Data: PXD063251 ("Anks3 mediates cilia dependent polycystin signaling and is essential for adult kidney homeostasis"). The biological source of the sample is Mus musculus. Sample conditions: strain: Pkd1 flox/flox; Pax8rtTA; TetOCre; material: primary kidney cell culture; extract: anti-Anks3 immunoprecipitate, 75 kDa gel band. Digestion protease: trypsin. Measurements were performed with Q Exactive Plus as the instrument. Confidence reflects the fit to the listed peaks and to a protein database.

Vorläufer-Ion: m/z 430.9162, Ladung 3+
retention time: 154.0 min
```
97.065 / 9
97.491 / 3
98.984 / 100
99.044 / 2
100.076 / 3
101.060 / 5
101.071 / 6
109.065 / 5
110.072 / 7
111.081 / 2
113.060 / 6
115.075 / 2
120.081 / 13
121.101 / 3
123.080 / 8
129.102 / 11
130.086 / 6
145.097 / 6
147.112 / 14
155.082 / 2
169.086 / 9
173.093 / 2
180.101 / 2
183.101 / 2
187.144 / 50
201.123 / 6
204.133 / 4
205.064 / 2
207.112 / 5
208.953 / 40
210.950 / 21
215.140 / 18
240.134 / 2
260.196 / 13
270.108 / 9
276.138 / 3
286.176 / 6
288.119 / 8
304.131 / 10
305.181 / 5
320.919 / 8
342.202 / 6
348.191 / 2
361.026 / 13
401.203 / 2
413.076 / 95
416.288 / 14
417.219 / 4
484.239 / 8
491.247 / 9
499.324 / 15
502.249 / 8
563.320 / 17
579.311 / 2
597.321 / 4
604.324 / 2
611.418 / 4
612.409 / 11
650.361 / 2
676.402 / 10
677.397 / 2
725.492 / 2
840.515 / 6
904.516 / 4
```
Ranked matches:
  TLATDILM[Oxidation]GVLK | 0.99
Molecular formula: C57H103N13O18S
Calculated mass: 1289.7265 Da
Intensity explained: 38%
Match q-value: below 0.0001
From protein: ATP-dependent RNA helicase DHX15 (Dhx15, O35286)
Location: 266-277
Protein's organism: Mus musculus
Measured neutral mass: 1289.727 Da
Fragment matches: 129.102 -> y1-H2O, 130.086 -> y1-NH3, 147.112 -> y1, 187.144 -> a2, 215.140 -> b2, 260.196 -> y2, 270.108 -> internal ATD-H2O, 286.176 -> b3, 288.119 -> internal ATD, 304.131 -> internal M[Oxidation]GV, 342.202 -> internal DIL, 401.203 -> internal LATD, 416.288 -> y4, 417.219 -> internal LM[Oxidation]GV, 484.239 -> b5-H2O, 499.324 -> y5-CH4SO, 502.249 -> b5, 563.320 -> y5, 597.321 -> b6-H2O, 612.409 -> y6-CH4SO, 676.402 -> y6, 725.492 -> y7-CH4SO, 840.515 -> y8-CH4SO, 904.516 -> y8